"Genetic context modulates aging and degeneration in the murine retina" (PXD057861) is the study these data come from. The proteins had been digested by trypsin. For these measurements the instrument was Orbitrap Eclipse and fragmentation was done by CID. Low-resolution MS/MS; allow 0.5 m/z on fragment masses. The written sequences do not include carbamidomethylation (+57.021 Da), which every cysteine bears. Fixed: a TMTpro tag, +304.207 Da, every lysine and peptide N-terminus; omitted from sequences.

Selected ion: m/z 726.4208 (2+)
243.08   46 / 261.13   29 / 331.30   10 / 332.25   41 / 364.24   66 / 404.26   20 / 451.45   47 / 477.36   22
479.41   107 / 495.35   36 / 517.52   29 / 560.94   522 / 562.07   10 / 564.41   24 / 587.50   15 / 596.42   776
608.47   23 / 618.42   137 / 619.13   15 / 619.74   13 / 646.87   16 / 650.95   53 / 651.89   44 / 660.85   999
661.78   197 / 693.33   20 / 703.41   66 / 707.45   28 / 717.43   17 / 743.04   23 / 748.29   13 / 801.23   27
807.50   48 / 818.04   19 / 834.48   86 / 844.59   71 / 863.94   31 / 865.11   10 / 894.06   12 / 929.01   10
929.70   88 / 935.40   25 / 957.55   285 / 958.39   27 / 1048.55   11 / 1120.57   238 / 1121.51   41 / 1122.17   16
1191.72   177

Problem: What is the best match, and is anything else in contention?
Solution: VLTPELYAEL
Confidence: 99%

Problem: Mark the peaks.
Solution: y2-H2O 243.08, y2 261.13, y3 332.25, y4-H2O 477.36, y4 495.35, b2 517.52, y5 608.47, b3 618.42, y7 834.48, b5 844.59, a6 929.70, y8 935.40, b6 957.55, b6 M+1 958.39, b7 1120.57, b7 M+1 1121.51, b8 1191.72

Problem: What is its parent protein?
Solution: Creatine kinase B-type (Ckb, Q04447), residues 33 to 42.

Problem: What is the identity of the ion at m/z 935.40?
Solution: At m/z 935.40: y8, corresponding to the last 8 residues (TPELYAEL), charge 1+.

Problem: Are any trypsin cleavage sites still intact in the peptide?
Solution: No missed sites.